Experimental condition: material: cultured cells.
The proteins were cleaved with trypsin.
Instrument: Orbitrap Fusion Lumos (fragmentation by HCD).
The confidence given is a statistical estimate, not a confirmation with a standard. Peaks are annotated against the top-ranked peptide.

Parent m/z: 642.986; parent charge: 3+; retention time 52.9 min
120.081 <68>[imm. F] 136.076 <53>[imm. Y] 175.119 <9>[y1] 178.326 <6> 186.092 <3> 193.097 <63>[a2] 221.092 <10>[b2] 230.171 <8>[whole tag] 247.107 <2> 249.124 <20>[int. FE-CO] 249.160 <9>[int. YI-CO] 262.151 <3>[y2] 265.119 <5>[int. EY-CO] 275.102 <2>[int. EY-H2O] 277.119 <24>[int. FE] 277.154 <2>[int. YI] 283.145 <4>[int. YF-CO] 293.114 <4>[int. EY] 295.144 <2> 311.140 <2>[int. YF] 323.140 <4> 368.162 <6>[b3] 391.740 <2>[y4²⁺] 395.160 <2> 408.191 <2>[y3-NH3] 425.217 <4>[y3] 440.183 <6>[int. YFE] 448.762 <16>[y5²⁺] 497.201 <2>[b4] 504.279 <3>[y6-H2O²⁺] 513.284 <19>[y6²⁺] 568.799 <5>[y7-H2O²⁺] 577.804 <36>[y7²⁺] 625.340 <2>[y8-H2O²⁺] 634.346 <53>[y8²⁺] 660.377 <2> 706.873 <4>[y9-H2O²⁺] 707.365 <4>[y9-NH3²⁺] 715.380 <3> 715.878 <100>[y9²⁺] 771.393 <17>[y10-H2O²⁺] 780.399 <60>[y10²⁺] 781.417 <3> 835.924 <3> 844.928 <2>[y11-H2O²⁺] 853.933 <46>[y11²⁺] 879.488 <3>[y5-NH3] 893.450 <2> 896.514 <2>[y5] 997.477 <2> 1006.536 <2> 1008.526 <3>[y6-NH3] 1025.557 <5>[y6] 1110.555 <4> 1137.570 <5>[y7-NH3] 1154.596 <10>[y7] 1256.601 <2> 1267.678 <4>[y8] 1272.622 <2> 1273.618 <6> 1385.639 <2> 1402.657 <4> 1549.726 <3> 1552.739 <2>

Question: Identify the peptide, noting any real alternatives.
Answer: GYFEYIEENK[+229.1629]YSR (0.99)

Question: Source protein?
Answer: Heterogeneous nuclear ribonucleoprotein U (HNRNPU, Q00839), residues 256 to 268.

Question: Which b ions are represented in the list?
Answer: b2, b3 and b4.

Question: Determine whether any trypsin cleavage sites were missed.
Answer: 1 found, after K10.

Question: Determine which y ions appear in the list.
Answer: y1, y2, y3, y4, y5, y6, y7, y8, y9, y10 and y11.